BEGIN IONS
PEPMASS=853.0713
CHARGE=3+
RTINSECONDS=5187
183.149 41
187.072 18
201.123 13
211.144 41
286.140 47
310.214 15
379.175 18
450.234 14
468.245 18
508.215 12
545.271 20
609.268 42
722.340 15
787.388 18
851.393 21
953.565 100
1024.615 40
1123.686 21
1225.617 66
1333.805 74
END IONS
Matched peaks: 379.175 y3 +GM(+15.99)R, 508.215 y4 +E, 609.268 y5 +T, 722.340 y6 +L, 851.393 y7 +E, 187.072 b2 +EG, 286.140 b3 +V, 545.271 y5-CH4SO, 468.245 b5-H2O
Rank 1: EGVVTVEESQTFGTELELTEGM(+15.99)R 90%
Mods: oxidation on M22
Mass error: +0.8 ppm
Intensity explained: 32%
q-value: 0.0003
Measured neutral mass: 2556.192 Da
Residues the ladder does not order: E1-G2, V4-L16, G21-R23

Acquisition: The sample was sourced from Microbacterium sp. Sample conditions: strain: HG3. Digestion: trypsin. Tandem mass spectra were obtained on Q Exactive HF.